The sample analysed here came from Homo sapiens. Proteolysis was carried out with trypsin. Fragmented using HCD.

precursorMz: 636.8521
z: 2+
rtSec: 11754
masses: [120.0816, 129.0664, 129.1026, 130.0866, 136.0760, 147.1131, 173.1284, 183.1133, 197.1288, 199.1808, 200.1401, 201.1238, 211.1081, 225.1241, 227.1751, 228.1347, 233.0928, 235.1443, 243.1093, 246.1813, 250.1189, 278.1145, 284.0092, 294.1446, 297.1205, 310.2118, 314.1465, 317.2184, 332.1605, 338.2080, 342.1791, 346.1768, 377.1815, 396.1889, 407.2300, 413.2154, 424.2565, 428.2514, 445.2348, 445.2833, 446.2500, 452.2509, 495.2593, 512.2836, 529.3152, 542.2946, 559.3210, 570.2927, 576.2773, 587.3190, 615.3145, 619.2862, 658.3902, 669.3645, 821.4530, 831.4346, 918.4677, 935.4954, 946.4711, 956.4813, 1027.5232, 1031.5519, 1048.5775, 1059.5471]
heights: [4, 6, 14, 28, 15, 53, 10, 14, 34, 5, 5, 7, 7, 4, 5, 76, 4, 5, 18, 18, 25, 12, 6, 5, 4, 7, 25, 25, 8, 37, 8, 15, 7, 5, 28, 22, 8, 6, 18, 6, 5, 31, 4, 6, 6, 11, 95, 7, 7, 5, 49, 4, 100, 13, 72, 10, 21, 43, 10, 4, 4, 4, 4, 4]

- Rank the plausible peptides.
    [Gln->pyro-Glu]-QILNYVNQAVK [very strong]

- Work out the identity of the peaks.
  129.1026: y1-H2O
130.0866: y1-NH3
136.0760: imm. Y
147.1131: y1
197.1288: a2
199.1808: int IL-CO
200.1401: int LN-CO
225.1241: b2
227.1751: int IL
228.1347: int LN
243.1093: int NQ
246.1813: y2
250.1189: int NY-CO
278.1145: int NY
310.2118: a3
314.1465: int NQA
317.2184: y3
338.2080: b3
342.1791: int VNQ
377.1815: int NYV
413.2154: int VNQA
424.2565: a4
428.2514: y4-NH3
452.2509: b4
542.2946: y5-NH3
559.3210: y5
587.3190: a5
615.3145: b5
658.3902: y6
821.4530: y7
918.4677: y8-NH3
935.4954: y8
956.4813: b8
1027.5232: b9
1031.5519: y9-NH3
1048.5775: y9

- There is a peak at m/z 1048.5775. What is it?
  The ion y9 accounts for m/z 1048.5775: the last 9 residues (LNYVNQAVK), charge 1+.

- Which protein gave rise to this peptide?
  Rho guanine nucleotide exchange factor 12 (ARHGEF12, Q9NZN5), residues 969 to 979.